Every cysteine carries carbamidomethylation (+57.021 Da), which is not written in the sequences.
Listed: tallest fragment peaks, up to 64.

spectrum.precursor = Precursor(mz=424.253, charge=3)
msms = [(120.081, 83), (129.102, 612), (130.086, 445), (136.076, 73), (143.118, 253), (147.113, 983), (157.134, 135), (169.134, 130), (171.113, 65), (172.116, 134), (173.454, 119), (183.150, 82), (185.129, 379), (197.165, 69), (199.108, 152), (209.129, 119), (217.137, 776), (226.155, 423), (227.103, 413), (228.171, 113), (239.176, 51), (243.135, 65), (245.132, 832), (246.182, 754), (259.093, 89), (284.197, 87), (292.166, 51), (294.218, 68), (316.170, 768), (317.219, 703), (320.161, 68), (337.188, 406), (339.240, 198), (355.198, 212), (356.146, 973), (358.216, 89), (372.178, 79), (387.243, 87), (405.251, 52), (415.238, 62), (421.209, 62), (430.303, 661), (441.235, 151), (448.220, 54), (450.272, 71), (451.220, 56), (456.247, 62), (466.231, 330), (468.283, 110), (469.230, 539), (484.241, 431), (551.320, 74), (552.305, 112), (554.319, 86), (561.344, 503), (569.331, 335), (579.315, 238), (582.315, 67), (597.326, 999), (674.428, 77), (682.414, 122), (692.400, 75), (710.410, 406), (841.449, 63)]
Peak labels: 147.113: y1 +K, 246.182: y2 +V, 317.219: y3 +A, 430.303: y4 +L, 561.344: y5 +M, 674.428: y6 +L, 226.155: b2 +KP, 355.198: b3 +E, 484.241: b4 +E, 597.326: b5 +L, 710.410: b6 +L, 841.449: b7 +M, 129.102: y1-H2O, 130.086: y1-NH3, 228.171: y2-H2O, 450.272: y8-NH3^2, 209.129: b2-NH3, 337.188: b3-H2O, 466.231: b4-H2O, 579.315: b5-H2O, 692.400: b6-H2O, 456.247: a4, 569.331: a5, 682.414: a6, 143.118: int AV-CO, 157.134: int LA-CO, 171.113: int AV, 185.129: int LA, 199.108: int PE-CO, 217.137: int LM-CO, 227.103: int PE, 243.135: int EL, 245.132: int LM, 259.093: int EE, 284.197: int LAV, 316.170: int MLA, 356.146: int PEE, 358.216: int LLM, 372.178: int EEL, 415.238: int MLAV, 469.230: int PEEL, 582.315: int PEELL
Match: KPEELLMLAVK - confident
Formula: C58H103N13O16S
Backbone bonds with an ion: 9 of 10
Source protein: Large ribosomal subunit protein uL13 (rplM, D5R9X0)
Neutral mass: 1269.737 Da
Residues the ladder does not order: K1-P2

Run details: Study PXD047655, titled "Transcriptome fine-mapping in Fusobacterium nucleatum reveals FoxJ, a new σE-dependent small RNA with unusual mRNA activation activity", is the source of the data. The origin of the sample is Fusobacterium nucleatum subsp. nucleatum ATCC 23726. The protease here was trypsin. Fragmentation was carried out by HCD, with Orbitrap Fusion as the instrument.